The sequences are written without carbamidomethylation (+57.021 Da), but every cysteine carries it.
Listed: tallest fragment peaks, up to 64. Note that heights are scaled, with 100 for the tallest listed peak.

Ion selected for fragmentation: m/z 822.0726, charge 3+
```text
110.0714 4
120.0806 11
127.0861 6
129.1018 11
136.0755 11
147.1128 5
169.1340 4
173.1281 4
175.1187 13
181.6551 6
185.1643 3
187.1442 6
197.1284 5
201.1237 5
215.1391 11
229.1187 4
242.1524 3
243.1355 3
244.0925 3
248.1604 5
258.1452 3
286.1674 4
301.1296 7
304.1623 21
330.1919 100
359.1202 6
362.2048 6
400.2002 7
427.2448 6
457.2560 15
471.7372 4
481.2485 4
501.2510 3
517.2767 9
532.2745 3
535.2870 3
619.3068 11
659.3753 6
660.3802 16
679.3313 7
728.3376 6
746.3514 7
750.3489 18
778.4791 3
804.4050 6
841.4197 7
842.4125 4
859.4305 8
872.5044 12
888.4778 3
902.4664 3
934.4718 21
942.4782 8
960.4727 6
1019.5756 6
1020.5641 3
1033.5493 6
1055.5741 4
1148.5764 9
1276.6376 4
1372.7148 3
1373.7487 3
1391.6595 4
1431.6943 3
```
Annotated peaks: 175.1187 y1 +R, 304.1623 y2 +E, 532.2745 y4 +ID, 619.3068 y5 +S, 750.3489 y6 +M, 934.4718 y8 +LA, 1033.5493 y9 +V, 517.2767 y9 2+, 1148.5764 y10 +D, 1276.6376 y12 +GA, 1391.6595 y13 +D, 301.1296 b2 +YH, 400.2002 b3 +V, 501.2510 b4 +T, 746.3514 b7 +SGT, 859.4305 b8 +I, 960.4727 b9 +T, 1431.6943 b14, 728.3376 b7-H2O, 841.4197 b8-H2O, 942.4782 b9-H2O, 471.7372 b9-H2O 2+, 1055.5741 b10-H2O, 244.0925 int DGA, 359.1202 int DGAD, 110.0714 imm(H), 136.0755 imm(Y)
Possible identities:
  YHVTSGTITLDGADVLAMSIDER [secure]
Modified residues: none; Molecular formula: C105H170N28O38S; Calculated monoisotopic mass: 2463.1952 Da; Precursor mass error: +0.3 ppm; Backbone bonds with an ion: 16 of 22; Source protein: Probable conserved ATP-binding protein ABC transporter (Rv1463, O53154); Protein positions: 62-84; Taxon: Mycobacterium tuberculosis; Neutral mass: 2463.196 Da

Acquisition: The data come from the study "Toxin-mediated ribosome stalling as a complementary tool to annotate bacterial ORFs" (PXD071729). Species of origin: Mycobacterium tuberculosis H37Rv. The sample was digested using trypsin. Measured on Orbitrap Eclipse.